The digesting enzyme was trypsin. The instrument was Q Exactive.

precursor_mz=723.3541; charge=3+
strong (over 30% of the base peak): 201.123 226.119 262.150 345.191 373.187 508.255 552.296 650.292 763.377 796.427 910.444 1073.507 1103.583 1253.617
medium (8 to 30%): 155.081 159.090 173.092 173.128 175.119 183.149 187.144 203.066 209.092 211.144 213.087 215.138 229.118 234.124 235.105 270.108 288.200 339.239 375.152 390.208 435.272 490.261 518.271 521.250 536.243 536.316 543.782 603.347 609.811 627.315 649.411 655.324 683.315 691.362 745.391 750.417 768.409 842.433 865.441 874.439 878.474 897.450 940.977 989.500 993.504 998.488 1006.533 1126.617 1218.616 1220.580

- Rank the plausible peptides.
  ATDSSDPLKPYQDFIIDSR (0.99)

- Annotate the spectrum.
  m/z 1253.617: y10
m/z 262.150: y2
m/z 796.427: y13(2+)
m/z 175.119: y1
m/z 173.092: b2
m/z 998.488: y17(2+)
m/z 490.261: y4
m/z 339.239: internal-PLK
m/z 155.081: b2-H2O
m/z 691.362: y11(2+)
m/z 603.347: y5
m/z 865.441: y7
m/z 940.977: y16(2+)
m/z 750.417: y6
m/z 270.108: b3-H2O
m/z 993.504: y8
m/z 897.450: y15(2+)
m/z 375.152: b4
m/z 627.315: y10(2+)